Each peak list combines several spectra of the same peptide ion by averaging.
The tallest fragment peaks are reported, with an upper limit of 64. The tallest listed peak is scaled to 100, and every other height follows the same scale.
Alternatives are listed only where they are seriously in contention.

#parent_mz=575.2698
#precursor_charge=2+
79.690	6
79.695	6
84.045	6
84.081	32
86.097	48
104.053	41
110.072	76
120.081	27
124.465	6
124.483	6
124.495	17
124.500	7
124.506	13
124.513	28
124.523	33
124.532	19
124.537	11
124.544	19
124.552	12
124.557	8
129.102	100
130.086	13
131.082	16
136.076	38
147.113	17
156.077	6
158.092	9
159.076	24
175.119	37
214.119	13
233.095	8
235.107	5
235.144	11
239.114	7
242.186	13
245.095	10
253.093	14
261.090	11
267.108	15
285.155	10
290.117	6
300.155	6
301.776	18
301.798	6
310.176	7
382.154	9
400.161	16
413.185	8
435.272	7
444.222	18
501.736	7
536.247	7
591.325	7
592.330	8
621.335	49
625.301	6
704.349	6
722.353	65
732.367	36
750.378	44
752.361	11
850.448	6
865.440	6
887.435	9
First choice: FDHEGEFIR (high)
Chemical formula: C52H72N14O16
Calculated monoisotopic mass: 1148.5251 Da
Intensity explained: 35%
Bonds covered: 6 of 8
From protein: Deoxyribodipyrimidine photo-lyase (phrB, P00914)
Taxon: Escherichia coli
Order not fixed by the main ion series: G5-E6, F7-I8
Ions assigned: 84.045 imm. E-18, 86.097 imm. L/I, 110.072 imm. H, 120.081 imm. F, 158.092 y1-17, 175.119 y1, 235.107 a2, 245.095 b2-18, 382.154 b3-18, 400.161 b3, 435.272 y3, 444.222 y7^2, 501.736 y8^2, 621.335 y5, 732.367 y6-18, 750.378 y6, 887.435 y7

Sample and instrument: The material is from Escherichia coli. MS2 fragmentation method: HCD.